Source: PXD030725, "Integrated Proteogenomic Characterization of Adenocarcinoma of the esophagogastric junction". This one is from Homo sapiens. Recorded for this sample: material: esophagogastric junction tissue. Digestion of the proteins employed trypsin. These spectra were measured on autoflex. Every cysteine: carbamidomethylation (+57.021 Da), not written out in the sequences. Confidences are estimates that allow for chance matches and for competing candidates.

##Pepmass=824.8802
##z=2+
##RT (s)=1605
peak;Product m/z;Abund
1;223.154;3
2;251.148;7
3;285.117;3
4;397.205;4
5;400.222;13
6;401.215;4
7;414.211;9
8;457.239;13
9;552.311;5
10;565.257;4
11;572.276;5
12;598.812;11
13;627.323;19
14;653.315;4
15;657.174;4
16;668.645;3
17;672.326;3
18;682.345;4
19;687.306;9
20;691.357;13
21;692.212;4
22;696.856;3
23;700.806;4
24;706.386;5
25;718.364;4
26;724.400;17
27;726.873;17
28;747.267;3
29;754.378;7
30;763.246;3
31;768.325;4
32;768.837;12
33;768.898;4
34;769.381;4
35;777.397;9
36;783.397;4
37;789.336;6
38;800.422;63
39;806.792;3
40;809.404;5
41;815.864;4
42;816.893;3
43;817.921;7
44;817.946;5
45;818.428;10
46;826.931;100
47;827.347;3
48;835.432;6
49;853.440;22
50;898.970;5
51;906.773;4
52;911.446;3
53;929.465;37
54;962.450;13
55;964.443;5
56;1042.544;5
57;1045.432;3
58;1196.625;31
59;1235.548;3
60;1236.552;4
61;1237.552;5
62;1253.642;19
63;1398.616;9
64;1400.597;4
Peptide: LHYGTDPCTGQPFR
ID confidence: probable, 90%
Precursor mass error: -0.3 ppm | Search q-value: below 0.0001 | Protein match: FAD synthase (FLAD1, Q8NFF5) | Location: 229-242 | Organism: Homo sapiens | Precursor neutral mass: 1647.746 Da | Order not fixed by the main ion series: G4-T5, P7-T9, G10-R14
Explained peaks: {"y8": 962.450, "y11 +GTD": 1235.548, "y12 +Y": 1398.616, "y13 2+ +H": 768.325, "b2 +LH": 251.148, "b3 +Y": 414.211, "b5 +GT": 572.276, "b6 +D": 687.306, "b9 +PCT": 1045.432, "a2": 223.154, "precursor-H2O 2+": 815.864, "y11 isotope": 1236.552, "y11 2nd isotope": 1237.552}